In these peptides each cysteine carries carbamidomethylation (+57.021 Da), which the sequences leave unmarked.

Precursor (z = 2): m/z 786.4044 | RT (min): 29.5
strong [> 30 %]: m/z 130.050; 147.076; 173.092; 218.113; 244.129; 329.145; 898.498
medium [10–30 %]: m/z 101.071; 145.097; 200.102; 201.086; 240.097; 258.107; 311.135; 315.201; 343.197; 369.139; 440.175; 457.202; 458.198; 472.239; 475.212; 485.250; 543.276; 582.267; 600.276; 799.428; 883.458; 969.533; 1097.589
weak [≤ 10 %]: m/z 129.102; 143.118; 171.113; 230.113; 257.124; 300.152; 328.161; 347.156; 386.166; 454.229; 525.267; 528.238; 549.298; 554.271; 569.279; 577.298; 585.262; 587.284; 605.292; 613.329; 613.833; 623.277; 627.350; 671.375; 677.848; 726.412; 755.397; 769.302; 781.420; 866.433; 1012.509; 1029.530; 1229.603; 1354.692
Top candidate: TAAVEAKQVAQQEAQ, 99%
PTMs: none; Elemental formula: C65H110N20O25; Theoretical neutral mass: 1570.7951 Da; Intensity explained: 78%; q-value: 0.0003; From protein: Prohibitin-2 (PHB2, Q99623); Position in protein: 194-208; Observed mass: 1570.794 Da; Peptide ends: one end was not made by the enzyme; Residues whose order the peaks leave open: T1-A2
Explained peaks: y1 147.076 | b3 244.129 | y2 218.113 | b2 173.092 | y3-H2O 329.145 | y1-NH3 130.050 | b9 898.498 | y4-H2O 457.202 | b10 969.533 | int(QE) 258.107 | a2 145.097 | b4 343.197 | y2-NH3 201.086 | b8 799.428 | imm(Q) 101.071 | a4 315.201 | b11 1097.589 | int(QE-H2O) 240.097 | y4 475.212 | y2-H2O 200.102 | b6 543.276 | b5 472.239 | y11 1229.603 | y9-NH3 1012.509 | y3 347.156 | b8-H2O 781.420 | y5-H2O 585.262 | int(QQE) 386.166 | int(AQQ) 328.161 | b6-H2O 525.267 | b7 671.375 | b11++ 549.298 | int(AV) 171.113 | b13++ 677.848 | int(AV-CO) 143.118 | int(QQ) 257.124 | b12++ iso1 613.833 | int(QE-CO) 230.113 | b13 1354.692 | b5-H2O 454.229 | b12++ 613.329 | y9 1029.530 | int(AVE) 300.152

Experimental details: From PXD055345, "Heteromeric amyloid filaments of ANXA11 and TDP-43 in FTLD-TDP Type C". Sample organism: Homo sapiens. Conditions of this sample: material: prefrontal cortex, sarkosyl-insoluble filament extract; clinical group: FTLD-TDP type C; extract: sarkosyl-insoluble, chymotrypsin digest; fraction: 1. Enzymatic digestion was performed using chymotrypsin. Instrument = Q Exactive Plus; fragmentation = HCD.